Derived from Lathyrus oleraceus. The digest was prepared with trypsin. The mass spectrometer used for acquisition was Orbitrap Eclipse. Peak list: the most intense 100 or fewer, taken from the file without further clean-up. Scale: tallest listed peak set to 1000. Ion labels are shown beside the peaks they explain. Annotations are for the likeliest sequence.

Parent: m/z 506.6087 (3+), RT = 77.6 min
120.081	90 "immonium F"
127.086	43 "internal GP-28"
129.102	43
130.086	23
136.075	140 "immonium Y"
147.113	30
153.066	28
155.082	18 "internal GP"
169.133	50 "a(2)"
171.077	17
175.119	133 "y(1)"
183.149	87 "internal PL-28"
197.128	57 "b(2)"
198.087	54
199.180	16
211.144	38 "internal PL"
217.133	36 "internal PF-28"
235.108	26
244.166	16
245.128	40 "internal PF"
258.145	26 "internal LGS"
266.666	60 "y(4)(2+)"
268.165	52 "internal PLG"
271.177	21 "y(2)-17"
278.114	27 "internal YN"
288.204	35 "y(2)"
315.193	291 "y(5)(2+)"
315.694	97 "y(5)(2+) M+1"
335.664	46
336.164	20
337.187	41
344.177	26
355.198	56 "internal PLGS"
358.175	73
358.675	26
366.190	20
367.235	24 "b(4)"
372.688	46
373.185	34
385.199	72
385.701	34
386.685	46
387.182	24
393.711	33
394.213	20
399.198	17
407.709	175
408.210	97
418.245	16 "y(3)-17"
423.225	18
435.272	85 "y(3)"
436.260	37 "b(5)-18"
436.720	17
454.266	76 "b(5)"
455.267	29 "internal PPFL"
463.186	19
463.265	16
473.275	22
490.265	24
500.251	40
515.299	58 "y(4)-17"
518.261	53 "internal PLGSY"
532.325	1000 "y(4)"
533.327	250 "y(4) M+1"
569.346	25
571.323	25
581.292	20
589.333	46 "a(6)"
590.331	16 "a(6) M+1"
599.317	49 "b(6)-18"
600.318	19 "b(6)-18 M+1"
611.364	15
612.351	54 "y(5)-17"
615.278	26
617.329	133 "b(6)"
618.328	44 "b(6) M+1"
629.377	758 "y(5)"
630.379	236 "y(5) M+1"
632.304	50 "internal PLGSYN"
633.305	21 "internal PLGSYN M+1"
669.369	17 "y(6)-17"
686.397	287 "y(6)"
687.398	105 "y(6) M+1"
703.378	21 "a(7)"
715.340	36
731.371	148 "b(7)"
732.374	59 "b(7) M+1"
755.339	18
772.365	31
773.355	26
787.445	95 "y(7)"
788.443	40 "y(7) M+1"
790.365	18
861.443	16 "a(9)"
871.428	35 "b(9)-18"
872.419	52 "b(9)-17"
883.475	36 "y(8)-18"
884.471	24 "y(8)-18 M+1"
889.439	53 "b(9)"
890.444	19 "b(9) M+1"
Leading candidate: VPLGSYNTGPPFLR 95%
Mods: none
Calculated monoisotopic mass: 1516.8038 Da
Bond coverage: 11 of 13
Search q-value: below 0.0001
Source protein: GYF domain-containing protein (KIW84_076767, A0A9D4VXE0)
Protein positions: 460-473
Order not shown by the fragments: V1-P2, L3-G4